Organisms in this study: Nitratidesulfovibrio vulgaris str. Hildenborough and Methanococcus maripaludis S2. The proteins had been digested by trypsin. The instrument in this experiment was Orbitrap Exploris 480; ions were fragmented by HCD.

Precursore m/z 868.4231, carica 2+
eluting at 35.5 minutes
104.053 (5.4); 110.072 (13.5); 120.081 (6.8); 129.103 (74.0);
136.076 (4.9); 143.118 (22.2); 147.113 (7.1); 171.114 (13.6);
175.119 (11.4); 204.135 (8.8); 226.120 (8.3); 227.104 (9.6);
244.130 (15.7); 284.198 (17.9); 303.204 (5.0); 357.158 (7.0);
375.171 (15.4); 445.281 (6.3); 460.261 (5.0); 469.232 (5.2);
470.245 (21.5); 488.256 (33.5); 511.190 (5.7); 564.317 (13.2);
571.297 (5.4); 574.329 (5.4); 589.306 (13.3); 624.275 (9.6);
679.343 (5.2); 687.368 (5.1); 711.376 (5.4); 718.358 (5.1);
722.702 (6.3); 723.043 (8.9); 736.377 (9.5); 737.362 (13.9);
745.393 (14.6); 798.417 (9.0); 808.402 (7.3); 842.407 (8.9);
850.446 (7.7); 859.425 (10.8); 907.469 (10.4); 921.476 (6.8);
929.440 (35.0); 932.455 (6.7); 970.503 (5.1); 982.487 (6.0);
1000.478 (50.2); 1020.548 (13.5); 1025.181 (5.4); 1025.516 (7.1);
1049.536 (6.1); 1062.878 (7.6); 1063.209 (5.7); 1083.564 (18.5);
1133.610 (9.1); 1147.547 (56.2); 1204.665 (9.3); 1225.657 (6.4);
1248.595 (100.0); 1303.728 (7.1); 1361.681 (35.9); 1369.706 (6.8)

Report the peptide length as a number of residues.
It contains 14 residues.

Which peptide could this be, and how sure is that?
MDKLTFASYDEFLR (firm, 99%)

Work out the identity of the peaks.
104.053 (imm M), 120.081 (imm F), 136.076 (imm Y), 175.119 (y1), 244.130 (int. DK), 357.158 (b3-H2O), 375.171 (b3), 460.261 (a4), 470.245 (b4-H2O), 488.256 (b4), 564.317 (y4), 571.297 (b5-H2O), 589.306 (b5), 679.343 (y5), 718.358 (b6-H2O), 736.377 (b6), 745.393 (y12²⁺), 842.407 (y6), 859.425 (p-H2O²⁺), 929.440 (y7), 1000.478 (y8), 1147.547 (y9), 1248.595 (y10), 1361.681 (y11)
Looks chimeric with: GLILSNDGHILAVPELEAEKTDLELSHEAAVGK/4 at m/z 867.97, with 147.113 (y1), 171.114 (b2), 204.135 (y2), 284.198 (b3), 303.204 (y3), 445.281 (y5), 711.376 (y7), 798.417 (y8), 907.469 (b9), 1020.548 (b10), 1369.706 (y13)